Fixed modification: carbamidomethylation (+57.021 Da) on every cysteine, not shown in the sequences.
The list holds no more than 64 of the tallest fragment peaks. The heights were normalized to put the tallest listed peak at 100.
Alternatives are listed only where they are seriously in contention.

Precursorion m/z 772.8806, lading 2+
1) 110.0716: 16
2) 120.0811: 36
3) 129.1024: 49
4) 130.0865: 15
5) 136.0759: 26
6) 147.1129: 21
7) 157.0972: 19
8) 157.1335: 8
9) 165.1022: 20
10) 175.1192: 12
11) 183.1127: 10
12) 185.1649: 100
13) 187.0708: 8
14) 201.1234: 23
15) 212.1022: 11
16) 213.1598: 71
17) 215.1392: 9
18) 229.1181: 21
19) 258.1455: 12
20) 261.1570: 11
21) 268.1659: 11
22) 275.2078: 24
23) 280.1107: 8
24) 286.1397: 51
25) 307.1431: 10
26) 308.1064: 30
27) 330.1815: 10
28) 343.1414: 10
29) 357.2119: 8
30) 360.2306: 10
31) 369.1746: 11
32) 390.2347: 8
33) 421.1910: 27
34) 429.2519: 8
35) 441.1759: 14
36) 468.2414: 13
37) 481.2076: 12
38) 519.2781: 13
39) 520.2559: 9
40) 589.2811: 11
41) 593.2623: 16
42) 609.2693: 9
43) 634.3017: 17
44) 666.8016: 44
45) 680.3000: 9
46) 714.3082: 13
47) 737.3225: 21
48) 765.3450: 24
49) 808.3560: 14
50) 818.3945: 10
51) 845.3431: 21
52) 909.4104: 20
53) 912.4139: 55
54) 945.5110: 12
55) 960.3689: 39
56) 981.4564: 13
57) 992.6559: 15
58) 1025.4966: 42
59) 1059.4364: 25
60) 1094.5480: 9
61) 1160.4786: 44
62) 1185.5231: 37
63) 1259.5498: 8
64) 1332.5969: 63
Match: VIFCLFMDEDKK (99%)
PTMs: only the fixed ones | Formula: C70H109N15O20S2 | Calculated monoisotopic mass: 1543.7415 Da | Error: +3.3 ppm | Cleavages seen: 10 of 11 | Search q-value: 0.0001 | Protein: Macro domain-containing protein (PSYICH_LOCUS12972, A0A9P0D0W4) | Protein positions: 208-219 | Protein's organism: Psylliodes chrysocephalus | Order taken from the database: V1-I2
Marked peaks:
imm F	120.0811
y1-H2O+	129.1024
y1-NH3+	130.0865
y1+	147.1129
a2+	185.1649
b2+	213.1598
y2+	275.2078
internal-FC-CO	280.1107
internal-FC	308.1064
b3+	360.2306
y3+	390.2347
internal-IFC	421.1910
y4+	519.2781
b4+	520.2559
y9++	593.2623
y5+	634.3017
y10++	666.8016
y6+	765.3450
y7+	912.4139
y8+	1025.4966
y9+	1185.5231
y10+	1332.5969

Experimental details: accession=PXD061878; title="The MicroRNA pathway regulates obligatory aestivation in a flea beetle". Taxon: Psylliodes chrysocephalus. The sample: material: whole body, adult females (pool of 4). Protease used: trypsin. Acquisition details: instrument Q Exactive, fragmentation HCD.